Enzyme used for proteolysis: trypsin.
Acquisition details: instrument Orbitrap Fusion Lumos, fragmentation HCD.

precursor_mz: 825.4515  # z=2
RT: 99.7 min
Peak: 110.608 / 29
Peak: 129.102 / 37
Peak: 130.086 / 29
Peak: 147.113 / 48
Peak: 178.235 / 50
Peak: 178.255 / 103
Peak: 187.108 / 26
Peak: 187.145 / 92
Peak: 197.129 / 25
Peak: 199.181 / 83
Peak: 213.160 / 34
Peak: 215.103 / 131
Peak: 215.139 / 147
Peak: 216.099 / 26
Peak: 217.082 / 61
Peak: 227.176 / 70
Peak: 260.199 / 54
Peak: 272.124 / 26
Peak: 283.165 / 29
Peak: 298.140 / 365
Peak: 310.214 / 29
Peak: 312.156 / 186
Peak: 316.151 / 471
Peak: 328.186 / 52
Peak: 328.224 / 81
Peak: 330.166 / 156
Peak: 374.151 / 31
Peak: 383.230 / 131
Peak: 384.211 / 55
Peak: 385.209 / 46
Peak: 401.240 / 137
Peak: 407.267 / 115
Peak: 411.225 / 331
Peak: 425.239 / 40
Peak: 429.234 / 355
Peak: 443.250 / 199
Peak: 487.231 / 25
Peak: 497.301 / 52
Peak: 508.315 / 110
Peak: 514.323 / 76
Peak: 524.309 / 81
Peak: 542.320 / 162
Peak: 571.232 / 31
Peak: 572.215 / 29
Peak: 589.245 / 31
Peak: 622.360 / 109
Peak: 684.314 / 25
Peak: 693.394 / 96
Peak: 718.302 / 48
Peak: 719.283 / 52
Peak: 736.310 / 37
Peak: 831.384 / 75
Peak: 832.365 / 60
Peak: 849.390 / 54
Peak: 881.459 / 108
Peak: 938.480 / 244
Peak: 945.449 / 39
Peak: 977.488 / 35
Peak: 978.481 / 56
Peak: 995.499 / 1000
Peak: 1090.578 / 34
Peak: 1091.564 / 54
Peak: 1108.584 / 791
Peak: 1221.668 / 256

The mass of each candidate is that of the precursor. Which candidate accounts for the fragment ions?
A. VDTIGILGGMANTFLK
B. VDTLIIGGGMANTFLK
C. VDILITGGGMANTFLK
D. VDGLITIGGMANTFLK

B

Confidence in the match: almost certain, 99%
Matched peaks: 129.102 is y1-H2O, 130.086 is y1-NH3, 147.113 is y1, 187.108 is a2, 187.145 is internal TL-CO, 197.129 is internal TL-H2O, 199.181 is internal LI-CO, 215.103 is b2, 215.139 is internal TL, 216.099 is internal NT, 217.082 is internal DT, 227.176 is internal LI, 260.199 is y2, 298.140 is b3-H2O, 310.214 is internal TLI-H2O, 312.156 is internal DTL-H2O, 316.151 is b3, 328.224 is internal TLI, 330.166 is internal DTL, 374.151 is internal GMAN, 401.240 is a4, 407.267 is y3, 411.225 is b4-H2O, 429.234 is b4, 443.250 is internal DTLI, 508.315 is y4, 514.323 is a5, 524.309 is b5-H2O, 542.320 is b5, 622.360 is y5, 693.394 is y6, 881.459 is y8, 938.480 is y9, 977.488 is y10-H2O, 978.481 is y10-NH3, 995.499 is y10, 1090.578 is y11-H2O, 1091.564 is y11-NH3, 1108.584 is y11, 1221.668 is y12